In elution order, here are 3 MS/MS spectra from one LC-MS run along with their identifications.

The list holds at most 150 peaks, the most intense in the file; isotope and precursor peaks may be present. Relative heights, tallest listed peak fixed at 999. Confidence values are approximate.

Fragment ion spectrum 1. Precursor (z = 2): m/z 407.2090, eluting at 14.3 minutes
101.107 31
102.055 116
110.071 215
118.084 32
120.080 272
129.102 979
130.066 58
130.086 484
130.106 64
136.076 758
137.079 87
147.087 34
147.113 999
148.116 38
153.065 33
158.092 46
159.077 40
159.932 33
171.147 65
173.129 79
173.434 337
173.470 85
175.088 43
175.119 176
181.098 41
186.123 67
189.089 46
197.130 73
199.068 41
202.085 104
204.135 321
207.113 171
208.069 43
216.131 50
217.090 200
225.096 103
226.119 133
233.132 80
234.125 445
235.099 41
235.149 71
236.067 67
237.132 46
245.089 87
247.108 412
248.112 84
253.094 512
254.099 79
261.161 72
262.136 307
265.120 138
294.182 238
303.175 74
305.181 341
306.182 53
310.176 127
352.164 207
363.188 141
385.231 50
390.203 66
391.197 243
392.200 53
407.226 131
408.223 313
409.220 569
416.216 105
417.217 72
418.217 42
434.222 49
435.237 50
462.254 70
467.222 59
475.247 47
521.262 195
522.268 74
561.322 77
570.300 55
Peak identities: 147.113 (y1), 129.102 (y1-H2O), 253.094 (b2), 130.086 (y1-NH3), 262.136 (y2), 110.071 (imm(H)), 352.164 (b3), 363.188 (y3), 226.119 (b4++), 225.096 (a2), 254.099 (b2 iso1), 561.322 (y5), 462.254 (y4), 130.106 (y1-H2O iso1), 148.116 (y1 iso1), 101.107 (imm(K))
Putative peptide: DHVVTDK
Posterior probability: 95%
Next best: -
Calculated mass: 812.4028 Da; Precursor error: +0.8 ppm; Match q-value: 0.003; Protein match: L-methionine gamma-lyase (FN1419, Q8RDT4); Organism: Fusobacterium nucleatum

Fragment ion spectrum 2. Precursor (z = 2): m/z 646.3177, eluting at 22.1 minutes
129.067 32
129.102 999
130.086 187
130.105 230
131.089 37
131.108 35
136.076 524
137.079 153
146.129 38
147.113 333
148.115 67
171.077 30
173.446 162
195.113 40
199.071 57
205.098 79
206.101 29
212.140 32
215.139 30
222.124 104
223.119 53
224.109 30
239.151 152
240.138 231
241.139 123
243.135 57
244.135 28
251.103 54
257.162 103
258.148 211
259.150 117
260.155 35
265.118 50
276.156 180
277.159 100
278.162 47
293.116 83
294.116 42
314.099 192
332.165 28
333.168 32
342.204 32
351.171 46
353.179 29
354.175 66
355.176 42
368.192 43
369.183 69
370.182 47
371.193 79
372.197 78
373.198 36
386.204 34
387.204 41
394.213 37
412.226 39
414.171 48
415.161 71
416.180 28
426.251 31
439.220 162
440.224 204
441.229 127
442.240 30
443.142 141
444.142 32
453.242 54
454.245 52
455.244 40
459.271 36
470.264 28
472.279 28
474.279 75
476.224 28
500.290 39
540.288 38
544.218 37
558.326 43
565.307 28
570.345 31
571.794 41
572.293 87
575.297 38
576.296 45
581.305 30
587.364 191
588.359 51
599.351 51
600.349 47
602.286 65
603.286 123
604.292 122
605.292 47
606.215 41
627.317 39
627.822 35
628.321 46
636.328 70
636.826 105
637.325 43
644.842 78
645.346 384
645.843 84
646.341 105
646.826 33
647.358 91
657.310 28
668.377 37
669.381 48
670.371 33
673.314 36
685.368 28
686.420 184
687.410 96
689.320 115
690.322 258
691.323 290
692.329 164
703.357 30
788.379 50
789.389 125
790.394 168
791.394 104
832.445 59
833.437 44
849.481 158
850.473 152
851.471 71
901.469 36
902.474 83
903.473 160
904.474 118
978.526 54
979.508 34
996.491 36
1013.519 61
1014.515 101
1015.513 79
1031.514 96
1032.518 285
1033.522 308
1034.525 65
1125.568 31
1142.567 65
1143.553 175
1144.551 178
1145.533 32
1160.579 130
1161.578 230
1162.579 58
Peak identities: 129.102 (y1-H2O), 136.076 (imm(Y)), 147.113 (y1), 130.105 (y1-H2O iso1), 314.099 (b3), 587.364 (y5), 130.086 (y1-NH3), 686.420 (y6), 849.481 (y7), 137.079 (imm(Y) iso1), 443.142 (b4), 474.279 (y4), 148.115 (y1 iso1), 199.071 (b2), 978.526 (y8), 606.215 (b5), 131.089 (y1-NH3 iso1), 131.108 (y1-H2O iso2), 1145.533 (b10), 444.142 (b4 iso1), 570.345 (y5-NH3), 171.077 (a2)
Putative peptide: (+26)-DGDEYVLNGRK
Posterior probability: 90%
Next best: -
Calculated mass: 1290.6204 Da; Precursor error: +0.3 ppm; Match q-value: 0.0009; Protein match: Acyl-CoA dehydrogenase, C-terminal domain protein (acdA, D5REL3); Organism: Fusobacterium nucleatum

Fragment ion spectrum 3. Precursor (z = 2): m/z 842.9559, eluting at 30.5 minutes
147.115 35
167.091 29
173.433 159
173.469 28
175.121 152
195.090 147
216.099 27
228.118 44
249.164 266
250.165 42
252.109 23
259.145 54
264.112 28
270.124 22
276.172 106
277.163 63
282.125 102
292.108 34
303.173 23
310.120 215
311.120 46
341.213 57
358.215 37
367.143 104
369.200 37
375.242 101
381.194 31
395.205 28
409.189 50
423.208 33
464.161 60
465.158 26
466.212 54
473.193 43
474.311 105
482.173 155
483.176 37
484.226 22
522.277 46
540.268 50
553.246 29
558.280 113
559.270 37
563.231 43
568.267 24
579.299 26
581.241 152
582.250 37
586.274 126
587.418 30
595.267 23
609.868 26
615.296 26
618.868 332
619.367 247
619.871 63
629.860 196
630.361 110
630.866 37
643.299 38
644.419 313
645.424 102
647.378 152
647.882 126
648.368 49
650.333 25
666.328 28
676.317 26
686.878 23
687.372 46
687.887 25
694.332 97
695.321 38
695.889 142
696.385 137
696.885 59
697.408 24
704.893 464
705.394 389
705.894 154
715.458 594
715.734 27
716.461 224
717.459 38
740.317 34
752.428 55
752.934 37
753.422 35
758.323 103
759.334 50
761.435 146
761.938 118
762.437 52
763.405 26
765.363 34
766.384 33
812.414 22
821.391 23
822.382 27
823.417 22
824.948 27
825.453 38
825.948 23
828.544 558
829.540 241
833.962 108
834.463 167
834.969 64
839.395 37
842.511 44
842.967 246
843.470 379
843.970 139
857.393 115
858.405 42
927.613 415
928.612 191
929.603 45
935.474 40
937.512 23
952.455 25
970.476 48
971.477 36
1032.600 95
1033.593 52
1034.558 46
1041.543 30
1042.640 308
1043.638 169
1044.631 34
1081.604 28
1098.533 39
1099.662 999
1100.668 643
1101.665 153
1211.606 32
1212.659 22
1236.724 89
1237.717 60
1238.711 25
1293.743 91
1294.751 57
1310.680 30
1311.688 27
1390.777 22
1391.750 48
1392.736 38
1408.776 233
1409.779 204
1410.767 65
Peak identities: 1099.662 (y11), 1100.668 (y11 iso1), 715.458 (y7), 828.544 (y8), 704.893 (y14++), 927.613 (y9), 705.394 (y14++ iso1), 843.470 (p++ iso1), 618.868 (y12++), 644.419 (y6), 1042.640 (y10), 249.164 (a2), 619.367 (y12++ iso1), 842.967 (p++), 829.540 (y8 iso1), 1408.776 (y14), 716.461 (y7 iso1), 310.120 (internal N(deam)GH), 1409.779 (y14 iso1), 928.612 (y9 iso1), 1043.638 (y10 iso1), 834.463 (p-NH3++), 705.894 (y14++ iso2), 1101.665 (y11 iso2), 647.378 (y13++), 175.121 (y1), 195.090 (internal GH), 761.435 (y15++), 695.889 (y14-H2O++), 843.970 (p++ iso2), 696.385 (y14-H2O++ iso1), 586.274 (b5), 647.882 (y13++ iso1), 761.938 (y15++ iso1), 857.393 (b8), 558.280 (a5), 833.962 (p-H2O++), 276.172 (y2), 474.311 (y4), 367.143 (internal N(deam)GHG), 758.323 (b7), 645.424 (y6 iso1), 375.242 (y3), 1293.743 (y13), 1236.724 (y12), 834.969 (p-NH3++ iso1), 277.163 (b2), 619.871 (y12++ iso2), 1237.717 (y12 iso1), 696.885 (y14-H2O++ iso2), 1294.751 (y13 iso1), 752.428 (y15-H2O++), 259.145 (b2-H2O), 762.437 (y15++ iso2), 409.189 (internal HGDV), 759.334 (b7 iso1), 970.476 (b9), 1391.750 (b14-H2O), 311.120 (internal N(deam)GH iso1), 250.165 (a2 iso1), 1098.533 (b11), 717.459 (y7 iso2), 643.299 (b6), 1392.736 (b14-NH3), 358.215 (y3-NH3), 752.934 (y15-H2O++ iso1), 971.477 (b9 iso1), 740.317 (b7-H2O), 423.208 (internal LN(deam)GH), 615.296 (a6), 609.868 (y12-H2O++), 1238.711 (y12 iso2), 568.267 (b5-H2O), 1390.777 (y14-H2O)
Putative peptide: YLN(deam)GHGDVIAGLVVTR
Posterior probability: 99%
Next best: -
Calculated mass: 1683.8944 Da; Precursor error: +1.7 ppm; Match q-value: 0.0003; Protein match: L-methionine gamma-lyase (FN1419, Q8RDT4); Organism: Fusobacterium nucleatum

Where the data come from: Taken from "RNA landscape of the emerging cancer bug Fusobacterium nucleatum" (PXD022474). The sample comes from Fusobacterium nucleatum subsp. nucleatum ATCC 23726. Sample details: strain: ATCC 23726. Protease used: trypsin. Spectra were recorded on Orbitrap Fusion using HCD fragmentation.